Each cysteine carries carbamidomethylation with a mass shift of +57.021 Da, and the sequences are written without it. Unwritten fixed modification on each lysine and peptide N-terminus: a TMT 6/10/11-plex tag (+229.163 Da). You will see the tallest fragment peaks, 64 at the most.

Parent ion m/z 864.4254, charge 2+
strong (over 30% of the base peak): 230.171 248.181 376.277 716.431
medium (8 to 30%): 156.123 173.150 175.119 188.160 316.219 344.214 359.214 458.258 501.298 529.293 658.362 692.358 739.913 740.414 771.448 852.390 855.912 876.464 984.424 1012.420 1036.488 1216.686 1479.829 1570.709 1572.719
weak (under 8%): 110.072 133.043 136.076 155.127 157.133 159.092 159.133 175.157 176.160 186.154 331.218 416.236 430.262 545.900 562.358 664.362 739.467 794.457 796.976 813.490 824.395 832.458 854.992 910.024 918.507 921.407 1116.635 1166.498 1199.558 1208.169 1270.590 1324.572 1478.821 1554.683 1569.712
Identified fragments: 376.277 (y1); 562.358 (y2); 716.431 (y4); 876.464 (y5); 1036.488 (y6); 1199.558 (y7); 1270.590 (y8); 344.214 (b1); 458.258 (b2); 529.293 (b3); 692.358 (b4); 852.390 (b5); 1012.420 (b6); 1166.498 (b8); 316.219 (a1); 430.262 (a2); 501.298 (a3); 664.362 (a4); 824.395 (a5); 984.424 (a6); 855.912 (prec-NH3²⁺); 133.043 (immonium C(cam)); 136.076 (immonium Y); 159.092 (immonium W); 230.171 (whole tag)
Possible identities: {"NNAYCCPGWK": "99%"}
PTMs: only the fixed ones; Molecular formula: C70[13C]8H116N18[15N]2O20S2; Matched intensity: 52%; Organism: Oreochromis niloticus

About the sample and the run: The sample is from Oreochromis niloticus niloticus. Experimental condition: fraction: 5. Peptides were generated by digestion with trypsin. The peptide ions were fragmented by HCD; the mass spectrometer was Q Exactive.